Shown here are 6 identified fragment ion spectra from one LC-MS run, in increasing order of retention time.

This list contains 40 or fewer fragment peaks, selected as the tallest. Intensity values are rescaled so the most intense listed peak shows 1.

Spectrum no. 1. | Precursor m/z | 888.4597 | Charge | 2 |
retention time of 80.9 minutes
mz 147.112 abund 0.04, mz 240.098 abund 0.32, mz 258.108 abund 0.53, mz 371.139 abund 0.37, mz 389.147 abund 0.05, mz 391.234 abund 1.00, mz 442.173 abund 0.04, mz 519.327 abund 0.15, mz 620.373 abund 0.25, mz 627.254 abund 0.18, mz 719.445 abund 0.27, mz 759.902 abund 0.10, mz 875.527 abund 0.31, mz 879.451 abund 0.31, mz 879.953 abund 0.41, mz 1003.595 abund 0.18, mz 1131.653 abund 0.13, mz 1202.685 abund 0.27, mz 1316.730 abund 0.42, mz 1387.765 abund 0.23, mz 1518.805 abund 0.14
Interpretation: EQMANAQQGVVTKPFK
Reliability: 99%
Fragment ions: y3 (391.234); b2 (258.108); y12 (1316.730); precursor-17^2 (879.953); b3-18 (371.139); b2-18 (240.098); y8 (875.527); precursor-18^2 (879.451); y6 (719.445); y11 (1202.685); y5 (620.373); y13 (1387.765); b6-18 (627.254); y9 (1003.595); y4 (519.327); y14 (1518.805); y10 (1131.653); y14^2 (759.902); b3 (389.147); y1 (147.112); b4-18 (442.173)

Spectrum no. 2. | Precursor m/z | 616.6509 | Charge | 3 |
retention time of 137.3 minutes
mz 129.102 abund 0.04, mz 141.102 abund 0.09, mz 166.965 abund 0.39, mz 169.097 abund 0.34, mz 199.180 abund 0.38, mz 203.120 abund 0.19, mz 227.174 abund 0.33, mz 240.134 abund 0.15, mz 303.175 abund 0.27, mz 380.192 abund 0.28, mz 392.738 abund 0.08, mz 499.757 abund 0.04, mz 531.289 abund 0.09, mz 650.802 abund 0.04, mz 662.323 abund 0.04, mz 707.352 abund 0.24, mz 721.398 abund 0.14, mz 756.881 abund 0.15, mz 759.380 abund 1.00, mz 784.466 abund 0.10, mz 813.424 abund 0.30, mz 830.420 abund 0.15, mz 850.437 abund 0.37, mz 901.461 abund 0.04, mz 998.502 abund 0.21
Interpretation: GHQLTLAEPAAPMLDGAR
Reliability: 90%
Fragment ions: y7 (759.380); b8 (850.437); PA internal (169.097); y7^2 (380.192); y3 (303.175); b14-17^2 (707.352); y10 (998.502); y8 (830.420); PAA internal (240.134); b7 (721.398); PA-28 internal (141.102); y5 (531.289); y6 (662.323); y10^2 (499.757); y9 (901.461)

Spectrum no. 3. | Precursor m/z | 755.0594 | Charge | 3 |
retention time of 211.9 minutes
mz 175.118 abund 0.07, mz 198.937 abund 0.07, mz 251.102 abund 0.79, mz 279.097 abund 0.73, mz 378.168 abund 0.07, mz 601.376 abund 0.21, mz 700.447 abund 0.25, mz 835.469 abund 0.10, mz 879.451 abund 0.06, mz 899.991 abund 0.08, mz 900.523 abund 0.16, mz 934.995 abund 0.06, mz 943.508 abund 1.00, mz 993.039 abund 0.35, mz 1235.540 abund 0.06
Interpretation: DYVSEVDRAAEQSIVNALRK
Reliability: 90%
Fragment ions: y17^2 (943.508); a2 (251.102); b2 (279.097); y18^2 (993.039); y6 (700.447); y5 (601.376); y15^2 (835.469); y16^2 (899.991); b3 (378.168); b11 (1235.540); y17-17^2 (934.995)

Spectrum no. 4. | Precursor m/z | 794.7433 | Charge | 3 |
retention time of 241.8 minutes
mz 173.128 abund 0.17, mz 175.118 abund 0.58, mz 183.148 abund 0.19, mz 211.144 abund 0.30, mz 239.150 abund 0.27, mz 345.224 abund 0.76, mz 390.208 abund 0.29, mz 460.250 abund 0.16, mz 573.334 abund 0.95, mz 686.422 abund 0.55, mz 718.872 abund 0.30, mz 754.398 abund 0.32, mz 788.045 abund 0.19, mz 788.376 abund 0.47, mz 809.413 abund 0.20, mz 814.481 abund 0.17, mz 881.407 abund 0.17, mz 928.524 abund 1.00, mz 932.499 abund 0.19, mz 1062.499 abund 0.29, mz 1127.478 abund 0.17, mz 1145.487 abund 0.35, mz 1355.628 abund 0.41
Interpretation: MFELHPDSSTPLVNQIIDGLR
Reliability: 90%
Fragment ions: y8 (928.524); y5 (573.334); y3 (345.224); y1 (175.118); y6 (686.422); b12 (1355.628); b10 (1145.487); PL internal (211.144); PL-28 internal (183.148); y7 (814.481); b10-18 (1127.478); y4 (460.250)

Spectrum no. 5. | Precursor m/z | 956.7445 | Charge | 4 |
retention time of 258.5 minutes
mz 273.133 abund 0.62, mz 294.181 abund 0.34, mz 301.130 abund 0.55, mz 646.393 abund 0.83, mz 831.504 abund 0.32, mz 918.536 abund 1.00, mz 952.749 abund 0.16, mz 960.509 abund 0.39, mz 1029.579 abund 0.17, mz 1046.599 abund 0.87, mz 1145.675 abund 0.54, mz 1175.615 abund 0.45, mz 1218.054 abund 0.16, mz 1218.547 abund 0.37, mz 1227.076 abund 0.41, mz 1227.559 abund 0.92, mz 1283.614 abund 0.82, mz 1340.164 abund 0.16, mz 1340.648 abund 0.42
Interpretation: NWAC(+57.02)YDKIVETLTRLEDDETLLVQSGKPVGVFK
Reliability: 90%
Fragment ions: y9 (918.536); y10 (1046.599); y6 (646.393); b21^2 (1283.614); a2 (273.133); b2 (301.130); y11 (1145.675); b20^2 (1227.076); b20-17^2 (1218.547); y2 (294.181); y8 (831.504); y10-17 (1029.579); b20-18^2 (1218.054); b22^2 (1340.164)

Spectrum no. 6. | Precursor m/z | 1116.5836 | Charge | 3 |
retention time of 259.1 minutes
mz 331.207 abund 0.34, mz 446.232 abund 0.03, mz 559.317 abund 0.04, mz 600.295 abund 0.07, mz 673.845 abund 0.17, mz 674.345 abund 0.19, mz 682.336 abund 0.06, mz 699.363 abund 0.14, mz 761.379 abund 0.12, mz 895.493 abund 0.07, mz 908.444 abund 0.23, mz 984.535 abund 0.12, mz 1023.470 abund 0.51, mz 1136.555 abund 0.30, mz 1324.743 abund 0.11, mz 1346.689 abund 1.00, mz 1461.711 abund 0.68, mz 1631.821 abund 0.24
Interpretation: TGNVDLVTLALNLYTQGIDPLLDFSDIDGVR
Reliability: 99%
Fragment ions: y12 (1346.689); y13 (1461.711); y9 (1023.470); y3 (331.207); y10 (1136.555); y15 (1631.821); y8 (908.444); y6 (674.345); y12^2 (673.845); b7 (699.363); y7 (761.379); b10 (984.535); b13 (1324.743); b9-18 (895.493); b6 (600.295); b7-17 (682.336); y5 (559.317); y4 (446.232)

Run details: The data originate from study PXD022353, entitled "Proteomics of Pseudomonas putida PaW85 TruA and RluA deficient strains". Organism of origin: Pseudomonas putida KT2440. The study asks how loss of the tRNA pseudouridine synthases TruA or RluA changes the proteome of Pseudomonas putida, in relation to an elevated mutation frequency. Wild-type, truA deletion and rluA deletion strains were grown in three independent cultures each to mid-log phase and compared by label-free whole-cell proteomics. Sample details: strain: PaW85 (KT2440 isogenic); material: whole cells; genotype: rluA deletion; medium: M9 glucose + casamino acids; time: mid-log phase. Protease used: trypsin. Mass spectrometer used: LTQ Orbitrap XL.